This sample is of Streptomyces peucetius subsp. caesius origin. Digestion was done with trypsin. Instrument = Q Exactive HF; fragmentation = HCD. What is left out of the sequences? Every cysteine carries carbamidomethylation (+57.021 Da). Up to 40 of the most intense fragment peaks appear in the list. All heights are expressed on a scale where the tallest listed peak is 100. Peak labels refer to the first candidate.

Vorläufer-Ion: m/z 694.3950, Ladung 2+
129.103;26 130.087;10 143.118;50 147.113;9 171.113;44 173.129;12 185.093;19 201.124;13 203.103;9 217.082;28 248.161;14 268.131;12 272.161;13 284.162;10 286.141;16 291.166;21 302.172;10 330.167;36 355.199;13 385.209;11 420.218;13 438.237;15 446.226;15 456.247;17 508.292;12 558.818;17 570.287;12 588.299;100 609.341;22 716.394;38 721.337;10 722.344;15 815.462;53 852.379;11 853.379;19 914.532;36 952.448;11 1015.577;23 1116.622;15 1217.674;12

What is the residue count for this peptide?
14 residues.

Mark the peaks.
588.299 -> y6, 815.462 -> y8, 143.118 -> a2, 171.113 -> b2, 716.394 -> y7, 914.532 -> y9, 129.103 -> y1-H2O, 1015.577 -> y10, 609.341 -> y12++, 291.166 -> y3, 185.093 -> TT-H2O internal, 456.247 -> b5-H2O, 558.818 -> y11++, 1116.622 -> y11, 272.161 -> b3, 355.199 -> b4-H2O, 201.124 -> VT internal, 173.129 -> VT-CO internal, 570.287 -> y6-H2O, 1217.674 -> y12, 508.292 -> y10++, 130.087 -> y1-NH3, 302.172 -> VTT internal, 284.162 -> VTT-H2O internal, 203.103 -> TT internal, 147.113 -> y1

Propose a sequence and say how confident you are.
AVTTTVVKPAEGSK
Estimated confidence: almost certain

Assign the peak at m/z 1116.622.
At m/z 1116.622: y11, corresponding to the last 11 residues (TTVVKPAEGSK), charge 1+.

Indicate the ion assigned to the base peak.
m/z: 588.299 | Ion: y6 | Description: the last 6 residues (PAEGSK), charge 1+

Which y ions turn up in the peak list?
y1, y3, y6, y7, y8, y9, y10, y11 and y12.

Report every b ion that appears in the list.
b2 and b3.